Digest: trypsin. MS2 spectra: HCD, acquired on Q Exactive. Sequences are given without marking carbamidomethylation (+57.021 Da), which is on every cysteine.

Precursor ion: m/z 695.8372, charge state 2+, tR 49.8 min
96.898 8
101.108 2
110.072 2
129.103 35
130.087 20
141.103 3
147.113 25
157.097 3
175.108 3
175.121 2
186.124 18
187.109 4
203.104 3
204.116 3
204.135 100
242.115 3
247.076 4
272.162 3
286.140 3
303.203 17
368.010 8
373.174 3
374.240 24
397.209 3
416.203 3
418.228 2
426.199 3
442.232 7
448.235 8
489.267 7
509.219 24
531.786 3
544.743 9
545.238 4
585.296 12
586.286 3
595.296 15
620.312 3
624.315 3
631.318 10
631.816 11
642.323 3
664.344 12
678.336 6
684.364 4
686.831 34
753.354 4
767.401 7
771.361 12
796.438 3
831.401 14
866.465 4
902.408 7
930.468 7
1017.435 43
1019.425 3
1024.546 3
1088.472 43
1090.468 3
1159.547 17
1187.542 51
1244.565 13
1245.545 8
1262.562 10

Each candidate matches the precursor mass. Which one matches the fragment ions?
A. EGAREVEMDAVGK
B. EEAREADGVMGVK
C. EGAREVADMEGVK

It's A: EGAREVEMDAVGK. For the b and y ions, the match counts are 16 for A, 6 for B and 7 for C.

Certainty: very strong, 99%
Explained peaks:
Imm-K	101.108
y1-H2O	129.103
y1-NH3	130.087
y1	147.113
int(VG)	157.097
y2-H2O	186.124
y2-NH3	187.109
y2	204.135
int(MD)	247.076
int(DAV)	286.140
y3	303.203
y4	374.240
y8-NH3 2+	416.203
y5	489.267
b9 2+	509.219
b10 2+	544.743
y6	620.312
b6-H2O	624.315
y12 2+	631.318
y12 2+ M+1	631.816
b6	642.323
prec-H2O 2+	686.831
b7-H2O	753.354
b7	771.361
y8-NH3	831.401
b8	902.408
b9	1017.435
b10	1088.472
a11	1159.547
b11	1187.542
b12	1244.565